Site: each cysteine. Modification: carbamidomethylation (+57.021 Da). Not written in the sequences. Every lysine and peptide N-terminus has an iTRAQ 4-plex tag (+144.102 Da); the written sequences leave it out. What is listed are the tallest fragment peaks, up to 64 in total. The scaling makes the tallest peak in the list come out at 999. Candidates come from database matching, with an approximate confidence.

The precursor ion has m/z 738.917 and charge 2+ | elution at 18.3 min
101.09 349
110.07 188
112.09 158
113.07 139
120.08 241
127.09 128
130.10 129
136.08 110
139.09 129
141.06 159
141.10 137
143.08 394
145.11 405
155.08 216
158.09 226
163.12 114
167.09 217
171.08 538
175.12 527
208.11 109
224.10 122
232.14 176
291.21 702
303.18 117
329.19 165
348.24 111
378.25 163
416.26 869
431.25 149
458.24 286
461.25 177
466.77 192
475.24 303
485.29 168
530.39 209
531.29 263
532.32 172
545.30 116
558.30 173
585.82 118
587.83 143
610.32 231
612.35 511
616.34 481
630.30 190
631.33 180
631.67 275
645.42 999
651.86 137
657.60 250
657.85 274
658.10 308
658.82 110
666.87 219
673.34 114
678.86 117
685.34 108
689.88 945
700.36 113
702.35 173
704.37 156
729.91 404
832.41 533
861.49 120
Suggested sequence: LKDSEAELQR (prob. 99%)
Mods: only the fixed ones | Theoretical neutral mass: 1475.8187 Da | Share of listed intensity explained: 38% | Cleavages seen: 8 of 9 | From protein: Septin-7 (SEPTIN7, Q16181) | Location: 372-381 | Observed mass: 1475.819 Da
Fragment annotation:
imm(R-NH3) 112.09
intact tag 145.11
y1-NH3 158.09
y1 175.12
y2 303.18
y3 416.26
b5 2+ 431.25
b6 2+ 466.77
b2 530.39
b7 2+ 531.29
y4 545.30
b8 2+ 587.83
y9 2+ 610.32
y5 616.34
b3 645.42
b9 2+ 651.86
precursor-H2O 2+ 729.91
y7 832.41
b5 861.49

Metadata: Species of origin: Homo sapiens. The sample: material: brain vessel tissue; groups in itraq mix: control and three intracranial aneurysm subgroups (pooled). Peptides were produced with trypsin as the protease. The peptide ions were fragmented by HCD; the mass spectrometer was LTQ Orbitrap.